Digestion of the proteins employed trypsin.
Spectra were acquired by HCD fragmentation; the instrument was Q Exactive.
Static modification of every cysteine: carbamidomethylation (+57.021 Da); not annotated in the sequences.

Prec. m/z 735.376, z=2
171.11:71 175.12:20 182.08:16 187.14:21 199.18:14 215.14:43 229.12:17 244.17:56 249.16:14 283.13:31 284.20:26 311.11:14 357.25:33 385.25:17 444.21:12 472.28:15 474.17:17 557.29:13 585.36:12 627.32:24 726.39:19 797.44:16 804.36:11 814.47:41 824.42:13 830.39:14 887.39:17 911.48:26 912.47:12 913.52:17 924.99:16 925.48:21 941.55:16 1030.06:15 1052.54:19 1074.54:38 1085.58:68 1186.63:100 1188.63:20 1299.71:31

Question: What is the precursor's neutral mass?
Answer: Result 1468.737 Da; calc: (m/z − 1.00728) × 2.

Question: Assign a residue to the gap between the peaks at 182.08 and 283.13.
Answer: Between the peaks lies a gap of 101.05, matching threonine (T), for which the residue mass is 101.05.

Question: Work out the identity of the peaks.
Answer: 1074.54 is b10+; 283.13 is y2+; 911.48 is b9+; 627.32 is b5+; 726.39 is b6+; 797.44 is b7+; 182.08 is y1+; 249.16 is a2+

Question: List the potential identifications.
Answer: LYHNVVAGGYLTY
Confidence in the match: confident

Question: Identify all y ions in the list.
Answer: y1 and y2.

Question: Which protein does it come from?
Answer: NADH dehydrogenase I chain L (nuoL1, O67340), residues 544 to 556.

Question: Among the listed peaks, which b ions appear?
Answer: b5, b6, b7, b9 and b10.

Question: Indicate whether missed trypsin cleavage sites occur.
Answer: Count: 0.